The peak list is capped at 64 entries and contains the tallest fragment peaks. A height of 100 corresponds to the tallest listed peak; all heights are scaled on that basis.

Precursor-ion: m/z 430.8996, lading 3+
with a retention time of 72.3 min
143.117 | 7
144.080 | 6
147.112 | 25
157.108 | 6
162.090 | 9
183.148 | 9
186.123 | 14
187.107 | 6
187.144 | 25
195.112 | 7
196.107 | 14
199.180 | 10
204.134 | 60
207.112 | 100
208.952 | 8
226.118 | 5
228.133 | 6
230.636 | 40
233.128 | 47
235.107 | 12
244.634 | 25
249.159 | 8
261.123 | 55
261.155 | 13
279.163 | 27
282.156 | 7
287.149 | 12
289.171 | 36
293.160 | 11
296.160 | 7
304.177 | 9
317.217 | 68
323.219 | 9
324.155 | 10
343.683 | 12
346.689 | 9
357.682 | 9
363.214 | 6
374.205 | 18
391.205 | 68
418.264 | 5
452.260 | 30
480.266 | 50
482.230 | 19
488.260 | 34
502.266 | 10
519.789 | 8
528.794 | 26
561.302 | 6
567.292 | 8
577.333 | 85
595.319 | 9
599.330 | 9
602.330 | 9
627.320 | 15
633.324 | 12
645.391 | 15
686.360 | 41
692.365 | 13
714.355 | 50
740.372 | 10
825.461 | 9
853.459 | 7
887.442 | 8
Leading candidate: SFRPPEPYLGK
Confidence: very high, 99%
Mods: none
Theoretical neutral mass: 1289.6768 Da
Bonds covered: 9 of 10
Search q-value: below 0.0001
From protein: Large ribosomal subunit protein uL6 (rplF, Q6MJ27)
Location: 151-161
Protein's organism: Bdellovibrio bacteriovorus
Observed mass: 1289.677 Da
Identified fragments: {"y1": 147.112, "y2": 204.134, "y3": 317.217, "y5": 577.333, "y5++": 289.171, "y9++": 528.794, "y10++": 602.330, "b2": 235.107, "b3": 391.205, "b3++": 196.107, "b4": 488.260, "b4++": 244.634, "b5++": 293.160, "b6": 714.355, "b6++": 357.682, "y2-H2O": 186.123, "y2-NH3": 187.107, "y9-H2O++": 519.789, "a2": 207.112, "a3": 363.214, "a6": 686.360, "PP internal": 195.112, "PY-CO internal": 233.128, "PY internal": 261.123, "FR internal": 304.177, "PPE internal": 324.155, "PYL internal": 374.205}

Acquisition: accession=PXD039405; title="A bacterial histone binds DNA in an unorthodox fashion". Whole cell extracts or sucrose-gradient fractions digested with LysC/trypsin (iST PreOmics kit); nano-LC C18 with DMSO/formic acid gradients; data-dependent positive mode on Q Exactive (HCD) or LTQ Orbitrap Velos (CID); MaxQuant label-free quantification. Recorded for this sample: organism: Bdellovibrio bacteriovorus; material: cells; extract: whole cell extract; method: Q Exactive, HCD, 120 min gradient. Digestion of the proteins employed trypsin. Ions fragmented via HCD.